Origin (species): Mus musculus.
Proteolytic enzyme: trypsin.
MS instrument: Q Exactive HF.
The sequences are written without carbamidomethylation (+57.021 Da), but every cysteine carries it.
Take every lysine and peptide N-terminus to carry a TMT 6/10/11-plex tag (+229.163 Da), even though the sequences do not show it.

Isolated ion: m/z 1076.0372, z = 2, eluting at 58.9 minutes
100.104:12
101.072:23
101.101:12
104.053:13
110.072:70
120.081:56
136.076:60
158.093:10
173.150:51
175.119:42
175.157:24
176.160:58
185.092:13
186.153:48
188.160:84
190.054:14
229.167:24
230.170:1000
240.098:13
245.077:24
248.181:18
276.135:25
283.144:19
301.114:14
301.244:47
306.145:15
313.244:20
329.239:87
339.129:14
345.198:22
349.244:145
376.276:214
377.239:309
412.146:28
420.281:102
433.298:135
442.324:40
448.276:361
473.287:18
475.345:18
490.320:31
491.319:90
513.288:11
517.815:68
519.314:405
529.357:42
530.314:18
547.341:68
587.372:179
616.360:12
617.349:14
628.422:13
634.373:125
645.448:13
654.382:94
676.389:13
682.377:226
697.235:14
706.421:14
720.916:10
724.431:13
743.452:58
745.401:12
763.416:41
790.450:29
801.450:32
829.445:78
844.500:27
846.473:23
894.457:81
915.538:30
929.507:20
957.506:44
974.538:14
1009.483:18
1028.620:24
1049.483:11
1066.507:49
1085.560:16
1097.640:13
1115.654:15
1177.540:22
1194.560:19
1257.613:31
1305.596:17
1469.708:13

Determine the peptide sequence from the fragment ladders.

From precursor m/z 1076.0372 and charge 2+, the neutral mass comes to 2150.060 Da.

For the y series, read from the C-terminus and start from water plus a proton (19.018):
y1 376.276: +357.258 = K(+229.16)
y2 433.298: +57.022 = G
y3 547.341: +114.043 = N
y4 634.373: +87.032 = S
y5 763.416: +129.043 = E
y6 894.457: +131.041 = M
y7 1009.483: +115.026 = D
y8 1066.507: +57.024 = G
y9 1194.560: +128.053 = Q
Remainder from the last y ion to MH+: 956.51 = residues left unassigned

b series, read from the N-terminus, beginning at a proton (1.007):
b1 377.239: +376.232 = F with the terminal +229.16
b2 448.276: +71.037 = A
b3 519.314: +71.038 = A
b4 682.377: +163.063 = Y
b5 829.445: +147.068 = F
b6 957.506: +128.061 = Q
b7 1085.560: +128.054 = Q
b9 1257.613: +172.053 = a gap that fits D + G (order open)

Match = FAAYFQQGDMESNGK, mass (calc.) = 2150.051 Da.

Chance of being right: 0.99
Labelled peaks: y1 (376.276); y2 (433.298); y3 (547.341); y4 (634.373); y5 (763.416); y6 (894.457); y7 (1009.483); y8 (1066.507); y9 (1194.560); b1 (377.239); b2 (448.276); b3 (519.314); b4 (682.377); b5 (829.445); b6 (957.506); b7 (1085.560); b9 (1257.613); y3-NH3 (530.314); y4-H2O (616.360); y4-NH3 (617.349); y5-H2O (745.401); y8-NH3 (1049.483); y9-NH3 (1177.540); y10-NH3 (1305.596); a1 (349.244); a2 (420.281); a3 (491.319); a4 (654.382); a5 (801.450); a6 (929.507); FQ internal (276.135); QGD internal (301.114); AAY internal (306.145); immonium Q (101.072); immonium M (104.053); immonium F (120.081); immonium Y (136.076); cleaved tag (230.170)